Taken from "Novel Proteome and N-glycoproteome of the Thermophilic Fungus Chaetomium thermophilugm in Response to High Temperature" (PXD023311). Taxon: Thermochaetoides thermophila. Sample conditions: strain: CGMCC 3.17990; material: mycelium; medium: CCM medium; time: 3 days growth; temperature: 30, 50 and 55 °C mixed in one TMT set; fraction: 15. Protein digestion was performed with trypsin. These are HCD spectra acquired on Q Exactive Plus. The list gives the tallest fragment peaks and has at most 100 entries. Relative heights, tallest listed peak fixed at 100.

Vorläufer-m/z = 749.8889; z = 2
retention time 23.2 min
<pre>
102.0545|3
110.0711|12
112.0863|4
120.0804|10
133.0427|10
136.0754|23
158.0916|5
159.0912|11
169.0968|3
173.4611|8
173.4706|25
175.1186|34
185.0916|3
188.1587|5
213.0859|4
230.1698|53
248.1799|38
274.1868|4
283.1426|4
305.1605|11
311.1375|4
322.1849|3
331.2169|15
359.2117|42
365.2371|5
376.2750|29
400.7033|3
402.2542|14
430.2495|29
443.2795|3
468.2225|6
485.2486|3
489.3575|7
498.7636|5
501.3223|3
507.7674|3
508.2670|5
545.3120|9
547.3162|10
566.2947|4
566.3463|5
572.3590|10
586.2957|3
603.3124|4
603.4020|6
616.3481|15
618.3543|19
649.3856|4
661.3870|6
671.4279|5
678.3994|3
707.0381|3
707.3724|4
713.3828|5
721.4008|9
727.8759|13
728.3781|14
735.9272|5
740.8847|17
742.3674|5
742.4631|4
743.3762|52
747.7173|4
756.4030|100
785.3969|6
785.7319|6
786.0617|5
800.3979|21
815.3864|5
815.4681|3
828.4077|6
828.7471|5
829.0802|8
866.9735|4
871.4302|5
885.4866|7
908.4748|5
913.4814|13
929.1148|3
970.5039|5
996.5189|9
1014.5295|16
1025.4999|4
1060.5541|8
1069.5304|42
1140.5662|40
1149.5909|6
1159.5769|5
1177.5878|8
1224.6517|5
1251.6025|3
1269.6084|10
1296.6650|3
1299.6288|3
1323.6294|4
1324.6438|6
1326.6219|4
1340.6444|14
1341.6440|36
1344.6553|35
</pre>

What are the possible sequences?
(+229.16)-EAPTN(+0.98)GLTYFR, high, 99%

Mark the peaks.
y6 (756.4030), cleaved tag (230.1698), b5 (743.3762), b1 (359.2117), y9 (1069.5304), y10 (1140.5662), y1 (175.1186), b2 (430.2495), imm Y (136.0754), b6 (800.3979), p-18^2 (740.8847), b8 (1014.5295), a1 (331.2169), a2 (402.2542), b7 (913.4814), y2-17 (305.1605), imm F (120.0804), b8-18 (996.5189), b9 (1177.5878), a7 (885.4866), a9 (1149.5909), y3-17 (468.2225), y1-17 (158.0916), y7 (871.4302), b9-18 (1159.5769), internal-YF-28 (283.1426), internal-YF (311.1375), imm R-17 (112.0863), y4 (586.2957), y3 (485.2486), imm E (102.0545), y2 (322.1849), internal-AP (169.0968)

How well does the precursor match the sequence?
m/z calculated: 749.8906. Resulting error: -2.3 ppm.